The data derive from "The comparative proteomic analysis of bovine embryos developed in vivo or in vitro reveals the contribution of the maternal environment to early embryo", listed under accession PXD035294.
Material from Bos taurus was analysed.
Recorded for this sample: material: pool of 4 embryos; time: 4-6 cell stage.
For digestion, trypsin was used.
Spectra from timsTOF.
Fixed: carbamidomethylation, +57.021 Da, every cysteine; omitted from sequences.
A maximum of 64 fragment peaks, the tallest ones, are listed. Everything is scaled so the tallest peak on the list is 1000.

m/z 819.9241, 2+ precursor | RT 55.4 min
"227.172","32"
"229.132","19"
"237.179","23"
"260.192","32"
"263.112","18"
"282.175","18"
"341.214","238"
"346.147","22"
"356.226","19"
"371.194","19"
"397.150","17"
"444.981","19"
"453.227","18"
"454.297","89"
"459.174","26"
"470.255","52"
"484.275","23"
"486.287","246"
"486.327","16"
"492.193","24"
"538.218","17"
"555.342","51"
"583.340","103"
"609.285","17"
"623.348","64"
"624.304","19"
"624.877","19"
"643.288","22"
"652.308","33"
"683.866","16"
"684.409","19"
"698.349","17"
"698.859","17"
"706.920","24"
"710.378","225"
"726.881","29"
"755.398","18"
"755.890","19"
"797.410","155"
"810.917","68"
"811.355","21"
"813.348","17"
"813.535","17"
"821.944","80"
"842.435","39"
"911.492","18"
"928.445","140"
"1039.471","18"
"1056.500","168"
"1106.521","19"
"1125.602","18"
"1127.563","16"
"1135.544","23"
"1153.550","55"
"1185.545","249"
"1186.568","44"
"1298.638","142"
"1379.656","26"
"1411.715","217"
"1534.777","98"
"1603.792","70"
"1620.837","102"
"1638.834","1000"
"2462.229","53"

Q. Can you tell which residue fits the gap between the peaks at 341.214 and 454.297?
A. A residue mass of 113.084, that of leucine or isoleucine (L/I), matches the observed gap of 113.083.

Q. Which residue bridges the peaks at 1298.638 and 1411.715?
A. It works out to 113.077, which fits leucine or isoleucine (L/I) (residue mass 113.084).

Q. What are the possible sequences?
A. NLLLEQMSSHPEIK
Match probability: 0.99

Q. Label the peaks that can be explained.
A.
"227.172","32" int(LL)
"229.132","19" unassigned
"237.179","23" unassigned
"260.192","32" y2
"263.112","18" unassigned
"282.175","18" unassigned
"341.214","238" b3
"346.147","22" unassigned
"356.226","19" unassigned
"371.194","19" unassigned
"397.150","17" unassigned
"444.981","19" unassigned
"453.227","18" unassigned
"454.297","89" b4
"459.174","26" unassigned
"470.255","52" unassigned
"484.275","23" int(LLEQ)
"486.287","246" y4
"486.327","16" unassigned
"492.193","24" unassigned
"538.218","17" unassigned
"555.342","51" a5
"583.340","103" b5
"609.285","17" unassigned
"623.348","64" y5
"624.304","19" unassigned
"624.877","19" unassigned
"643.288","22" unassigned
"652.308","33" unassigned
"683.866","16" unassigned
"684.409","19" unassigned
"698.349","17" unassigned
"698.859","17" unassigned
"706.920","24" unassigned
"710.378","225" y6
"726.881","29" unassigned
"755.398","18" unassigned
"755.890","19" unassigned
"797.410","155" y7
"810.917","68" prec-H2O^2
"811.355","21" unassigned
"813.348","17" unassigned
"813.535","17" unassigned
"821.944","80" unassigned
"842.435","39" b7
"911.492","18" unassigned
"928.445","140" y8
"1039.471","18" y9-NH3
"1056.500","168" y9
"1106.521","19" unassigned
"1125.602","18" unassigned
"1127.563","16" unassigned
"1135.544","23" b10-H2O
"1153.550","55" b10
"1185.545","249" y10
"1186.568","44" unassigned
"1298.638","142" y11
"1379.656","26" b12
"1411.715","217" y12
"1534.777","98" unassigned
"1603.792","70" unassigned
"1620.837","102" unassigned
"1638.834","1000" prec
"2462.229","53" unassigned